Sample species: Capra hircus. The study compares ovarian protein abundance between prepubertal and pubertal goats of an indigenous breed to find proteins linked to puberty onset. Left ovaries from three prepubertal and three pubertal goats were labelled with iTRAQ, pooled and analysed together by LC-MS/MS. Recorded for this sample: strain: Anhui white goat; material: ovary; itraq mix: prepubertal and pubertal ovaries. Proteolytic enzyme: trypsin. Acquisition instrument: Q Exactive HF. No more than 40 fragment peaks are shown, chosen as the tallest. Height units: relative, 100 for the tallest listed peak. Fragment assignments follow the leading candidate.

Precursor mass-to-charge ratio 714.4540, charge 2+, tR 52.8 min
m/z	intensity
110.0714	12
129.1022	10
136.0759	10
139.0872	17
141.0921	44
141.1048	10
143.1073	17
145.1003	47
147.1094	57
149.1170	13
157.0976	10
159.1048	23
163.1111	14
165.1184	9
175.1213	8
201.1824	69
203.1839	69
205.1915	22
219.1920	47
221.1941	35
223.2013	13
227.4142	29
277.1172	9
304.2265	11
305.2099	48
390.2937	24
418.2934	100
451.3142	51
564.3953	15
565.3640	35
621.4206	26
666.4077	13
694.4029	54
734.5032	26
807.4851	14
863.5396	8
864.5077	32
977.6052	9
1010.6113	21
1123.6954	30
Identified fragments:
451.3142: y1 +K[iTRAQ8plex]
564.3953: y2 +L
621.4206: y3 +G
734.5032: y4 +L
863.5396: y5 +E
1010.6113: y6 +F
418.2934: b1 +[iTRAQ8plex]-I
565.3640: b2 +F
694.4029: b3 +E
807.4851: b4 +L
864.5077: b5 +G
666.4077: a3
305.2099: cleaved tag
Ranked matches:
  [iTRAQ8plex]-IFELGLK[iTRAQ8plex] [99%]
PTMs: an iTRAQ 8-plex tag on the N-terminus and an iTRAQ 8-plex tag on K7; Monoisotopic mass: 1426.9009 Da; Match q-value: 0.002